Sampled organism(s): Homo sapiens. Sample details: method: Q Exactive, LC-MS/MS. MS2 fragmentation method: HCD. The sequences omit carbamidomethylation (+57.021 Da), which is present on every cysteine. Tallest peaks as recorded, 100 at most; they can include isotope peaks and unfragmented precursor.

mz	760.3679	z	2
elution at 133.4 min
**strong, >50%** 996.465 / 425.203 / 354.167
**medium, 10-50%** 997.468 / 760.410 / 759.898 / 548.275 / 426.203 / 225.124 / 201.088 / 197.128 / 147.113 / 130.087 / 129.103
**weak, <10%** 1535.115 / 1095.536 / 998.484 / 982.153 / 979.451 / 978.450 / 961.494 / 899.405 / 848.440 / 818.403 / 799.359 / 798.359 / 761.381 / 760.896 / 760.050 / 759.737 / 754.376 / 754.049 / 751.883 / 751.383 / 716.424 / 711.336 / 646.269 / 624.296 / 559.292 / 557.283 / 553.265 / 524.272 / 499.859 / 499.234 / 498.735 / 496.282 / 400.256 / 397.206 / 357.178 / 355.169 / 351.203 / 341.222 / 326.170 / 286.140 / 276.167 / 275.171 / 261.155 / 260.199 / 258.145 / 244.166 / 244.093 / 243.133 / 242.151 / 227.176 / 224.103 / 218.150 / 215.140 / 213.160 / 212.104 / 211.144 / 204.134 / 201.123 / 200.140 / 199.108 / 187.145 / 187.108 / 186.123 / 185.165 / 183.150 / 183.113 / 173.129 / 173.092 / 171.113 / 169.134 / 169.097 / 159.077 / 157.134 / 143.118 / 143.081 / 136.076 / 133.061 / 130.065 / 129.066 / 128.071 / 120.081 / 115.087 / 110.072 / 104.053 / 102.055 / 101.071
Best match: (-17.03)-QIEAVPTSSASDGFK
ID confidence: 99%
Chemical formula: C66H102N16O25
Monoisotopic mass: 1518.7202 Da
Precursor error: +0.7 ppm
Matched intensity: 71%
Bond coverage: 11 of 14
From protein: Sterol carrier protein 2 (SCP2, P22307)
Protein's organism: Homo sapiens
Stretches of unproven order: Q1-I2, S11-D12, G13-F14
Peak annotations: 996.465 (y10) | 354.167 (b3) | 425.203 (b4) | 997.468 (y10 isotope) | 147.113 (y1) | 129.103 (y1-H2O) | 201.088 (int(EA)) | 225.124 (b2) | 130.087 (y1-NH3) | 426.203 (b4 isotope) | 197.128 (a2) | 548.275 (y11 2+) | 120.081 (immonium F) | 498.735 (y10 2+) | 355.169 (b3 isotope) | 102.055 (immonium E) | 143.118 (int(AV-CO)) | 978.450 (y10-H2O) | 397.206 (a4) | 215.140 (int(IE-CO)) | 499.234 (y10 2+ isotope) | 798.359 (y8) | 351.203 (y3) | 101.071 (immonium Q) | 173.092 (int(EA-CO)) | 171.113 (int(AV)) | 199.108 (int(PT)) | 979.451 (y10-H2O isotope) | 1095.536 (y11) | 286.140 (int(PTS)) | 899.405 (y9) | 524.272 (b5) | 711.336 (y7) | 326.170 (a3) | 799.359 (y8 isotope) | 624.296 (y6) | 553.265 (y5) | 159.077 (int(SA)) | 243.133 (int(IE))